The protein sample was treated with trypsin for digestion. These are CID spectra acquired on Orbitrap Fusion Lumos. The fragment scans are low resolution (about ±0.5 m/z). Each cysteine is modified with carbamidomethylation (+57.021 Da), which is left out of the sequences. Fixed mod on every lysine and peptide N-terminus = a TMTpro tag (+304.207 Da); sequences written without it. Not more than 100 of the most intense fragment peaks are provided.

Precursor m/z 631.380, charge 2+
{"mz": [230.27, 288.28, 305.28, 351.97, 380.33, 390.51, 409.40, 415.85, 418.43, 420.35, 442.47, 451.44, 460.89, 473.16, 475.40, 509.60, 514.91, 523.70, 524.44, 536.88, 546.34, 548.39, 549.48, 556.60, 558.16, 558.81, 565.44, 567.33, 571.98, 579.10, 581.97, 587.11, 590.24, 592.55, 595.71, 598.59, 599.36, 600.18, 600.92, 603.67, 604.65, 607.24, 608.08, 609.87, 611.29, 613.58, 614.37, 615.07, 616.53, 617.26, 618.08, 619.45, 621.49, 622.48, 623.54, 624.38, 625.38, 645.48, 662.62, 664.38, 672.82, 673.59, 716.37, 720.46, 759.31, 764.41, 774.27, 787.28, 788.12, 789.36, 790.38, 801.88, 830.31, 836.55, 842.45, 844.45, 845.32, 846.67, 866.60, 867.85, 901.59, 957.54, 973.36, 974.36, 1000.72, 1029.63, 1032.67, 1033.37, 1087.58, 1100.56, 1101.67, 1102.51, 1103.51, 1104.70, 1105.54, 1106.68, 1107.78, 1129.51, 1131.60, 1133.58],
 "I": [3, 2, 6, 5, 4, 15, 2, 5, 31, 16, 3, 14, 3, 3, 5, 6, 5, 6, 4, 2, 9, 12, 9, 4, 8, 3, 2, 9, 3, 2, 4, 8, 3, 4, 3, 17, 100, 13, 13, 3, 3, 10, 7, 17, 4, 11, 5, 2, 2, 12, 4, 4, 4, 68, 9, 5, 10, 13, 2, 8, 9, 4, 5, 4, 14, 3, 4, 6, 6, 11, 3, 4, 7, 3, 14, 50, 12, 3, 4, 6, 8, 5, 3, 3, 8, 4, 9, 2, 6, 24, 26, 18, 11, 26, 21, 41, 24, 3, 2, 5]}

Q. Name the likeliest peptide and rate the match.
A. IGAVGQAVSR (0.99)

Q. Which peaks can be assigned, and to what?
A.
- 622.48: precursor-18^2
- 844.45: y9
- 418.43: b1
- 390.51: a1
- 645.48: b4
- 617.26: y6
- 845.32: y9 isotope
- 546.34: b3
- 901.59: b7
- 1000.72: b8
- 1087.58: b9
- 716.37: y7
- 475.40: b2
- 618.08: y6 isotope

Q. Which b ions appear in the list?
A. b1, b2, b3, b4, b7, b8 and b9.

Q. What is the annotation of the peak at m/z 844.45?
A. That peak, m/z 844.45, is y9: the last 9 residues (GAVGQAVSR), charge 1+.

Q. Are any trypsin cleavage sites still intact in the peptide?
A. No site was missed.